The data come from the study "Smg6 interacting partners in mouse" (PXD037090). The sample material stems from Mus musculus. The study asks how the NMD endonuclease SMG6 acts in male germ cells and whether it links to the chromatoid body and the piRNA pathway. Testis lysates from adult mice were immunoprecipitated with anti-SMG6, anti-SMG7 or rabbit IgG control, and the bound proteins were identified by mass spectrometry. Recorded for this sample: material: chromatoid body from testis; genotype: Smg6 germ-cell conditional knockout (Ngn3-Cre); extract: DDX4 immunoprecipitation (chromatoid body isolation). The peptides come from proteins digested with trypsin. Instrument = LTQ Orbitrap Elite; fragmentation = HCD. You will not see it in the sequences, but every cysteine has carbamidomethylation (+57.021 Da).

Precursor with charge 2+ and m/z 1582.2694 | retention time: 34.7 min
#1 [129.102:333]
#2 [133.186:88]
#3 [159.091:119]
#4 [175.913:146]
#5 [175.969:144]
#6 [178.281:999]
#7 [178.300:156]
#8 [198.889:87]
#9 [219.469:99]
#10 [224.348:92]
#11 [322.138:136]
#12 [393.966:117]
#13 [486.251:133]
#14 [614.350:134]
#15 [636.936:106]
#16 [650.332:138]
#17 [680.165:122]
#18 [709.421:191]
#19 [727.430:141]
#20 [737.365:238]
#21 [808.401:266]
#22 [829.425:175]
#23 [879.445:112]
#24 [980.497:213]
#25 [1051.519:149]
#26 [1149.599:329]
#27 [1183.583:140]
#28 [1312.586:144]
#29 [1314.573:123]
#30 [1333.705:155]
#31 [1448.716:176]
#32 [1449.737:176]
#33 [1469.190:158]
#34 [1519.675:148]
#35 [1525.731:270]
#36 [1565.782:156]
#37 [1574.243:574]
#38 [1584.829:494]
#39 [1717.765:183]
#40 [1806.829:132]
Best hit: DIKEKLCYVALDFEQEMATAASSSSLEK 90%
PTMs: only the fixed ones | Calculated mass: 3162.5101 Da | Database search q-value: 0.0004 | Measured neutral mass: 3162.524 Da
Fragment matches:
* 650.332 = y6
* 737.365 = y7
* 808.401 = y8
* 879.445 = y9
* 980.497 = y10
* 1051.519 = y11
* 486.251 = b4
* 614.350 = b5
* 727.430 = b6
* 1149.599 = b9
* 1333.705 = b11
* 129.102 = y1-H2O
* 709.421 = b6-H2O